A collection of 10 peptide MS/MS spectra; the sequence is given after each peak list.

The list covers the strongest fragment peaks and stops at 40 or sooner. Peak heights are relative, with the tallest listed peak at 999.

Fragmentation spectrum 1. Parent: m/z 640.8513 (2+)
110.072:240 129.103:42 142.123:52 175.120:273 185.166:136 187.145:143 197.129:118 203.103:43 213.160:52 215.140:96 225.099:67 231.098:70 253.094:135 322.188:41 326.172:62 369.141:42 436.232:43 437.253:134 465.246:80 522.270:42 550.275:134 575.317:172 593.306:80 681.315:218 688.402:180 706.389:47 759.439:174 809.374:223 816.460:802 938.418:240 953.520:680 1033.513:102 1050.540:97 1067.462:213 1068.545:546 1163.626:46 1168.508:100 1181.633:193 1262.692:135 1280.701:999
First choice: VLDHGAITLADR
Match probability: 99%
Calculated mass: 1279.6884 Da
Observed mass: 1279.688 Da
Assignments:
175.12 y1
575.32 y5
688.40 y6
759.44 y7
816.46 y8
953.52 y9
1068.55 y10
1181.63 y11
213.16 b2
465.25 b4
522.27 b5
593.31 b6
706.39 b7
1050.54 y10-18
1163.63 y11-18
185.17 a2
437.25 a4
1280.70 prec
187.15 internal-IT-28
197.13 internal-IT-18
215.14 internal-IT
225.10 internal-DH-28
253.09 internal-DH
110.07 H immonium

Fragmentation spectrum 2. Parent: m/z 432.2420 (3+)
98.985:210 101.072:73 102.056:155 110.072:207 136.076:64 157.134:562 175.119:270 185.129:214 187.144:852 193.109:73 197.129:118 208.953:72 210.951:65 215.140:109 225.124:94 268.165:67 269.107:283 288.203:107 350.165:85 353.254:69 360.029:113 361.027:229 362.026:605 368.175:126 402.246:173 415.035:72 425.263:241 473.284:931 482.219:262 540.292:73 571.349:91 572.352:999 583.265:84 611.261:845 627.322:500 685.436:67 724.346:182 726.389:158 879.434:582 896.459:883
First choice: TALLELNDIHR
Match probability: 90%
Calculated mass: 1293.7041 Da
Species: Enterobacter cloacae
Observed mass: 1293.704 Da
Assignments:
175.12 y1
425.26 y3
540.29 y4
896.46 y7
879.43 y7-17
268.17 b3-18
102.06 E immonium
110.07 H immonium

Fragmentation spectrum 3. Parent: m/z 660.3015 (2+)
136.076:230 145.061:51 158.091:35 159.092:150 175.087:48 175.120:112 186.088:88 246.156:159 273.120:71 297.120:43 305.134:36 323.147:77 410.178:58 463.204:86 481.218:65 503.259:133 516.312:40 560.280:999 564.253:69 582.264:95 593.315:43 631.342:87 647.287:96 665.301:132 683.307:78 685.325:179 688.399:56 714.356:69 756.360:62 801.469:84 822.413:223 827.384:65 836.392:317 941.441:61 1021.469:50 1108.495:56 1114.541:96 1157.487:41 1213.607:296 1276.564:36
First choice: YSQNAALDM[Oxidation]YK
Match probability: 90%
Calculated mass: 1318.5864 Da
Observed mass: 1318.588 Da
Assignments:
685.33 y5
756.36 y6
827.38 y7
941.44 y8
136.08 Y immonium

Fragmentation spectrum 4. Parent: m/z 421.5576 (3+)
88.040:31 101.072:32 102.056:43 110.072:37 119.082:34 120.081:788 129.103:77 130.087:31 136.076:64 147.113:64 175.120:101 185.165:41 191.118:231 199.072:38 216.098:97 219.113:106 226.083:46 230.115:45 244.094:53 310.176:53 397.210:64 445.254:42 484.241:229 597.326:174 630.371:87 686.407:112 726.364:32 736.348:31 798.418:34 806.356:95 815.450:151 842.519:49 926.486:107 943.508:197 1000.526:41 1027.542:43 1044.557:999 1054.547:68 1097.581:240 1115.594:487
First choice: FATQEQGGLRR
Match probability: 99%
Calculated mass: 1261.6527 Da
Species: Enterobacter cloacae
Observed mass: 1261.651 Da
Assignments:
175.12 y1
686.41 y6
815.45 y7
943.51 y8
1044.56 y9
1115.59 y10
219.11 b2
798.42 y7-17
926.49 y8-17
1097.58 y10-18
191.12 a2
230.12 internal-TQ
101.07 Q immonium
102.06 E immonium
120.08 F immonium

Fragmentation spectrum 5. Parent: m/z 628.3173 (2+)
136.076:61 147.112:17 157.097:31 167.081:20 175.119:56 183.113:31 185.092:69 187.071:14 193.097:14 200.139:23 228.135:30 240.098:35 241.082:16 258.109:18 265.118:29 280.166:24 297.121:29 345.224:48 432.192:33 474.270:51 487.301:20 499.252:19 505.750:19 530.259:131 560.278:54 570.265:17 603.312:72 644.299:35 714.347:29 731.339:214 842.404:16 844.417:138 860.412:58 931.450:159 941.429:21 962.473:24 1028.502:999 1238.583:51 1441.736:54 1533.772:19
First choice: AGVPSISNPGGGDK
Match probability: 99%
Calculated mass: 1254.6204 Da
Species: Enterobacter cloacae
Observed mass: 1254.620 Da
Assignments:
147.11 y1
530.26 y6
644.30 y7
731.34 y8
844.42 y9
931.45 y10
1028.50 y11
228.14 b3
505.75 y11-18^2
200.14 a3
157.10 internal-GV
167.08 internal-PS-18
185.09 internal-PS
499.25 internal-PSISN

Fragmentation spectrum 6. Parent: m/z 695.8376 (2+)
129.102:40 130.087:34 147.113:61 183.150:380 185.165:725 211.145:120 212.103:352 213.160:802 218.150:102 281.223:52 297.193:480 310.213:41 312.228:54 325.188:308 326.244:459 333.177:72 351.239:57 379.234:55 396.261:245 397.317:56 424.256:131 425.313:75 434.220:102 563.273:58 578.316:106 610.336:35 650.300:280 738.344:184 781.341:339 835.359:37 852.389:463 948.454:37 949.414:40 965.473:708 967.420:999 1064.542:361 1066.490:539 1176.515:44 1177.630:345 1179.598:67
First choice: GGPIVWMSETDAK
Match probability: 99%
Calculated mass: 1389.6599 Da
Observed mass: 1389.661 Da
Assignments:
147.11 y1
218.15 y2
333.18 y3
563.27 y5
650.30 y6
781.34 y7
967.42 y8
1066.49 y9
212.10 b3
325.19 b4
424.26 b5
610.34 b6
129.10 y1-18
130.09 y1-17
949.41 y8-18
297.19 a4
396.26 a5
310.21 internal-PIV

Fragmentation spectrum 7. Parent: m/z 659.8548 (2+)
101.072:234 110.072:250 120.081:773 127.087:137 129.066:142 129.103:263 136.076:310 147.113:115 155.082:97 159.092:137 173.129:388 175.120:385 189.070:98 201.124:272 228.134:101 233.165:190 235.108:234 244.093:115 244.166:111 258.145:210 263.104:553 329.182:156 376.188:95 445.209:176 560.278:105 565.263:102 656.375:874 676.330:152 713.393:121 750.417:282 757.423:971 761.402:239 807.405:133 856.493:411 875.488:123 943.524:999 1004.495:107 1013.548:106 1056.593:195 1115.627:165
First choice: FDISVTPELAAR
Match probability: 99%
Calculated mass: 1317.6929 Da
Observed mass: 1317.695 Da
Assignments:
175.12 y1
656.38 y6
757.42 y7
856.49 y8
943.52 y9
263.10 b2
376.19 b3
445.21 b4-18
235.11 a2
173.13 internal-IS-28
201.12 internal-IS
120.08 F immonium

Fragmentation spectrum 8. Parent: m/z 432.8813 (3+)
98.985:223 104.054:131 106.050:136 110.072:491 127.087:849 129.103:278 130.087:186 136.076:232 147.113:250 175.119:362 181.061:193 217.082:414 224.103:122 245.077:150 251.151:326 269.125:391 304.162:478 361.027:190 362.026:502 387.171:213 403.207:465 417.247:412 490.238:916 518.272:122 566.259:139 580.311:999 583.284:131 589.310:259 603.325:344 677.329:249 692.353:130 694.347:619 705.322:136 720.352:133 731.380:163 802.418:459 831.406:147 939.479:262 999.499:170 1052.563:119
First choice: DELHAQLSNNR
Match probability: 99%
Calculated mass: 1295.6218 Da
Observed mass: 1295.622 Da
Assignments:
175.12 y1
403.21 y3
490.24 y4
603.33 y5
731.38 y6
802.42 y7
939.48 y8
1052.56 y9
245.08 b2
566.26 b5
518.27 y9-17^2
217.08 a2
110.07 H immonium

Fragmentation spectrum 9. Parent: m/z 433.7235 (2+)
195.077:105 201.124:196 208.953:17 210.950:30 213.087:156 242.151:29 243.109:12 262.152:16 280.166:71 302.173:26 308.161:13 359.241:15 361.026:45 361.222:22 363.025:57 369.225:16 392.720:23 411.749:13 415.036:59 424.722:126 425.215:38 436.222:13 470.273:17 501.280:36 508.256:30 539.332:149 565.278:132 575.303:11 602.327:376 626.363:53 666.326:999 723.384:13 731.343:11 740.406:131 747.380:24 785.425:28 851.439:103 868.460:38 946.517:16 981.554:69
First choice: TVTGM[Oxidation]VSR
Match probability: 99%
Calculated mass: 865.4328 Da
Observed mass: 865.432 Da
Assignments:
262.15 y2
361.22 y3
508.26 y4
565.28 y5
666.33 y6
201.12 b2
302.17 b3
501.28 y5-64
602.33 y6-64
747.38 y7-18
424.72 prec-18^2
425.22 prec-17^2

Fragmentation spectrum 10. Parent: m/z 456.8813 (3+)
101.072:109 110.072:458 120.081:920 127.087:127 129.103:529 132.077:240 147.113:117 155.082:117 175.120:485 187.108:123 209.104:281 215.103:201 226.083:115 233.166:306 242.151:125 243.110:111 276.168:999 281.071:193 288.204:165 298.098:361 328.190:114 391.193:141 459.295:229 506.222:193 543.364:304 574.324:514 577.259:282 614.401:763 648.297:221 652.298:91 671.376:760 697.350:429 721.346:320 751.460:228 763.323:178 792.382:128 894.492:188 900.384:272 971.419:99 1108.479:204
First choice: FLHAHDAADDTR
Match probability: 99%
Calculated mass: 1367.6218 Da
Species: Enterobacter cloacae
Observed mass: 1367.622 Da
Assignments:
175.12 y1
276.17 y2
391.19 y3
506.22 y4
577.26 y5
648.30 y6
763.32 y7
900.38 y8
971.42 y9
1108.48 y10
721.35 b6
792.38 b7
233.17 a2
209.10 internal-HA
110.07 H immonium
120.08 F immonium

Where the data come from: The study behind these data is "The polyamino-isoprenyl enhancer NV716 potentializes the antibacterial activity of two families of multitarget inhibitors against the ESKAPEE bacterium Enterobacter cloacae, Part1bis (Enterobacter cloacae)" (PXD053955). Organism(s): Enterobacter cloacae. The proteins were cleaved with trypsin. Spectra were acquired on Q Exactive Plus. The peak lists were processed by MaxQuant, which moves fragments of known charge to their 1+ m/z.